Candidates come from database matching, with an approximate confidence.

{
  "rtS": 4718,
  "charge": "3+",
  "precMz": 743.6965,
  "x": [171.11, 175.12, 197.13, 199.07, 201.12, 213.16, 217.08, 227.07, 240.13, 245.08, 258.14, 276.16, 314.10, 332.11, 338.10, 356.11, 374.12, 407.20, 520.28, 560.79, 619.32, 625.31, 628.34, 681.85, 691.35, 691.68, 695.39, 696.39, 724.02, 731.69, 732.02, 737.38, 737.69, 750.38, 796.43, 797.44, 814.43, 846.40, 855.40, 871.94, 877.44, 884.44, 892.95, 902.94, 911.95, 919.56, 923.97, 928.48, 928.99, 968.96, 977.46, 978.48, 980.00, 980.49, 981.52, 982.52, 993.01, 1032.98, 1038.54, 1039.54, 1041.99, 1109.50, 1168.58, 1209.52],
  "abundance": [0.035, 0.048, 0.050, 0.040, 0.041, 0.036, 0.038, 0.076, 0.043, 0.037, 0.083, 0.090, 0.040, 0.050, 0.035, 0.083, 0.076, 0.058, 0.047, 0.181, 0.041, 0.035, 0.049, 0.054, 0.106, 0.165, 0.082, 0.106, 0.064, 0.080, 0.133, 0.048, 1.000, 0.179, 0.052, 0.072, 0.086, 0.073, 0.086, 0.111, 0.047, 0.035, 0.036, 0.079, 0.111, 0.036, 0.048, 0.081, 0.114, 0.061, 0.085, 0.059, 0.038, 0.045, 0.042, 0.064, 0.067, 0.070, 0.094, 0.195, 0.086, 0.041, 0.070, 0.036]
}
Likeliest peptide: [+42.0106]-DSELDKHLESRVEEIMEK
ID confidence: 99%
Modifications: acetylation on the N-terminus
Molecular formula: C93H153N25O36S
Theoretical neutral mass: 2228.0631 Da
Precursor error: +2.1 ppm
Intensity explained: 64%
Backbone bonds with an ion: 14 of 17
Residues the ladder does not order: S10-R11, V12-E14
Peak labels: 217.08 -> a2; 227.07 -> b2-18; 245.08 -> b2; 258.14 -> y2-18; 276.16 -> y2; 356.11 -> b3-18; 374.12 -> b3; 407.20 -> y3; 520.28 -> y4; 560.79 -> y9^2; 619.32 -> y15^3; 625.31 -> y10^2; 681.85 -> y11^2; 691.35 -> y17^3; 691.68 -> y17^3 13C; 737.69 -> p-18^3; 750.38 -> y12^2; 814.43 -> y13^2; 846.40 -> b14-18^2; 855.40 -> b14^2; 871.94 -> y14^2; 877.44 -> y7; 902.94 -> b15-18^2; 911.95 -> b15^2; 928.48 -> y15^2; 928.99 -> y15^2 13C; 977.46 -> b16^2; 993.01 -> y16^2; 1032.98 -> b17-18^2; 1041.99 -> b17^2; 1109.50 -> b9

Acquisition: The sample was taken from Homo sapiens. SILAC-labelled A549 cells stimulated with TNF-alpha; tryptic digests enriched for phosphopeptides (TiO2) or diGly peptides (anti-K-GG, SCX fractions); FLAG-TNF receptor complex pull-downs separated by SDS-PAGE with in-gel digestion; LC-MS/MS on Q Exactive. Sample details: strain: A549; material: cells; treatment: TNF-alpha; extract: FLAG-TNF receptor complex pull-down, in-gel digestion; method: SILAC labelling; fraction: 5. Protein cleavage by trypsin. Precursor fragmentation: HCD.